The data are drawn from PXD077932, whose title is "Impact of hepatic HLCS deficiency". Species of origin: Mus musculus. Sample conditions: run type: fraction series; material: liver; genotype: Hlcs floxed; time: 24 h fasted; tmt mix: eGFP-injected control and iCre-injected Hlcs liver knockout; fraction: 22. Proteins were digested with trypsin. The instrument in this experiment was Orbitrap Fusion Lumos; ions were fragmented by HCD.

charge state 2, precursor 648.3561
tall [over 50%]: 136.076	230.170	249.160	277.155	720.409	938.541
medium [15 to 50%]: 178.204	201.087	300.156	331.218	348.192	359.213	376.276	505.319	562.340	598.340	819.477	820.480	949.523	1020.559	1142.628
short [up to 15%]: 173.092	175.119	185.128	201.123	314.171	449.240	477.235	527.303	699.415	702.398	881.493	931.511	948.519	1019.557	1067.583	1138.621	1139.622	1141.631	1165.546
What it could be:
* YLAEVASGEK[TMT6plex] | very high, 99%
Molecular formula: C55[13C]4H95N12[15N]O19
Precursor mass error: +0.4 ppm
Intensity explained: 65%
Backbone bonds with an ion: 7 of 9
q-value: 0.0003
Precursor neutral mass: 1294.698 Da
Residues the ladder does not order: Y1-L2, A6-S7
Marked peaks:
720.409 → y5
249.160 → a2
136.076 → Imm-Y
277.155 → b2
230.170 → tag ion
376.276 → y1
562.340 → y3
201.087 → internal-AE
819.477 → y6
348.192 → b3
300.156 → internal-AEV
505.319 → y2
1019.557 → y8
314.171 → internal-LAE
185.128 → internal-LA
948.519 → y7
173.092 → internal-AE-CO
477.235 → b4
702.398 → y5-H2O
449.240 → a4